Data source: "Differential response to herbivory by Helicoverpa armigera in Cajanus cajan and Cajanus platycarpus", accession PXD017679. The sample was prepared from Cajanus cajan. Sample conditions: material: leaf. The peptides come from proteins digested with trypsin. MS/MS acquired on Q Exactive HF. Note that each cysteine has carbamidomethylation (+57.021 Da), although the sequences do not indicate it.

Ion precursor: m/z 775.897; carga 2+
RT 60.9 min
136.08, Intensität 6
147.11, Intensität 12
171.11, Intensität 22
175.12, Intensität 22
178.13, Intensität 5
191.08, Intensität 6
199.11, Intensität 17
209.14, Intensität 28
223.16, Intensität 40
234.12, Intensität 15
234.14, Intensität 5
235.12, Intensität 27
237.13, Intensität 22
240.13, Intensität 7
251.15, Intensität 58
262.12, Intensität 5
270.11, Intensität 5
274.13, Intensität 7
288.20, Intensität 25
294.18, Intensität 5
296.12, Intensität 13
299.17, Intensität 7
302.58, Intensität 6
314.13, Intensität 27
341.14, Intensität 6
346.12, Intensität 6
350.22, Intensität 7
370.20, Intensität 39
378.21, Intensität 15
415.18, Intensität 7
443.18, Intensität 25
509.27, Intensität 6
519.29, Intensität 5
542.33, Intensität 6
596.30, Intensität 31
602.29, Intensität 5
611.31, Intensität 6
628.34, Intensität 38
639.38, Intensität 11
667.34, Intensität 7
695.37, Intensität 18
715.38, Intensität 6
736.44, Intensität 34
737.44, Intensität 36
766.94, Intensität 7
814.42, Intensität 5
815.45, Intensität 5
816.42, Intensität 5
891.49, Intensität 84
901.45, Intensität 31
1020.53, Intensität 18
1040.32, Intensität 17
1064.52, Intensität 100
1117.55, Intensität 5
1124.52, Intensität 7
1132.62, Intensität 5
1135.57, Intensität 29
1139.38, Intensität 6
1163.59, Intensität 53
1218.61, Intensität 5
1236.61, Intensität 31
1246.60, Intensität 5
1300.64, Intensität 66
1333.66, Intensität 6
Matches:
  HLHVYSWPGGELR: 99%
PTMs: none | Molecular formula: C72H103N21O18 | Theoretical neutral mass: 1549.7790 Da | Intensity explained: 46% | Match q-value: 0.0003 | Neutral mass: 1549.779 Da | Stretches of unproven order: H1-L2, P8-E11
Labelled peaks: 136.08 -> immonium Y, 175.12 -> y1, 209.14 -> internal HV-CO, 223.16 -> a2, 237.13 -> internal HV, 251.15 -> b2, 288.20 -> y2, 341.14 -> internal PGGE, 350.22 -> internal LHV, 370.20 -> b3-H2O, 611.31 -> y6-NH3, 628.34 -> y6, 814.42 -> y7, 901.45 -> y8, 1064.52 -> y9, 1163.59 -> y10, 1300.64 -> y11